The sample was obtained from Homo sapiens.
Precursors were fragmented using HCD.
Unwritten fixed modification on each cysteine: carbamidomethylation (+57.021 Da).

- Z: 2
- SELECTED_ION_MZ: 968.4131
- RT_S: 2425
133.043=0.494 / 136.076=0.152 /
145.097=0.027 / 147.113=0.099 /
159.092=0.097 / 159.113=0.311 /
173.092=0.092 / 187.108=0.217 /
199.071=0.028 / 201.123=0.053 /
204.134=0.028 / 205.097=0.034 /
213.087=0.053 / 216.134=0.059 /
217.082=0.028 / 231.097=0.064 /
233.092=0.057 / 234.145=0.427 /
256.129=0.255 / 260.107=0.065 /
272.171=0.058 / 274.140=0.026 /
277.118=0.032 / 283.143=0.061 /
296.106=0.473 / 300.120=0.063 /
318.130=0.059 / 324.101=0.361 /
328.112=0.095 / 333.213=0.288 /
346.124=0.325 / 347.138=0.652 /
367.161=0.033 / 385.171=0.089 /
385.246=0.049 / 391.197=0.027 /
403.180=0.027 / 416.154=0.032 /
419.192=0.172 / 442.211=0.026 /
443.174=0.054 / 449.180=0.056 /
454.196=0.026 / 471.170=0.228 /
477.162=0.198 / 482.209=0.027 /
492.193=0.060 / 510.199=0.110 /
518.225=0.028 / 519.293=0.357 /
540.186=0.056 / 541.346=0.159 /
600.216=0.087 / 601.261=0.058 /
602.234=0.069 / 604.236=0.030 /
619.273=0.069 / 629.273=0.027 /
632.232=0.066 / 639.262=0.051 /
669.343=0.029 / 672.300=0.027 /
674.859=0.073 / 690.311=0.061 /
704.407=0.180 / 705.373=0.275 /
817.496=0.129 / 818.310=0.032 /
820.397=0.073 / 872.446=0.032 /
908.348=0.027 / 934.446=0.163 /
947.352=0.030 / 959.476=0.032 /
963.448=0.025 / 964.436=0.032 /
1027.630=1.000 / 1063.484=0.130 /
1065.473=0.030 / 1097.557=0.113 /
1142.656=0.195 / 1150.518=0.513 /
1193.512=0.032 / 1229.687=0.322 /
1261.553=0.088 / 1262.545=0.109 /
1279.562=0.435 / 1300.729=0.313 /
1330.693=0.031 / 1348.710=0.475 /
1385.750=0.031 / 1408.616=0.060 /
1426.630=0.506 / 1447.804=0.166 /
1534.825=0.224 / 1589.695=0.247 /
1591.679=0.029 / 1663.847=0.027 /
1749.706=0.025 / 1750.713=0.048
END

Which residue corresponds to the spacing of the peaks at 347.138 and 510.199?
Gap of 163.061 observed, consistent with residue mass 163.063 for tyrosine (Y).

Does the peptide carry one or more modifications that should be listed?
No, none to report.

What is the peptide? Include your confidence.
- SVCYFESENDWWVSK (99%)

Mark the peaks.
ion	m/z
immonium C(cam)	133.043
immonium Y	136.076
y1+	147.113
immonium W	159.092
a2+	159.113
b2+	187.108
y2-H2O+	216.134
y2+	234.145
ESE-H2O internal	328.112
y3+	333.213
ESE internal	346.124
b3+	347.138
NDW internal	416.154
CYF internal	471.170
a4+	482.209
b4-H2O+	492.193
b4+	510.199
y4+	519.293
CYFE internal	600.216
NDWW internal	602.234
b5-H2O+	639.262
y5+	705.373
y6+	820.397
y7+	934.446
y8+	1063.484
y9+	1150.518
y10-H2O+	1261.553
y10-NH3+	1262.545
y10+	1279.562
y11-H2O+	1408.616
y11+	1426.630
y12+	1589.695
y13+	1749.706
y13+ isotope	1750.713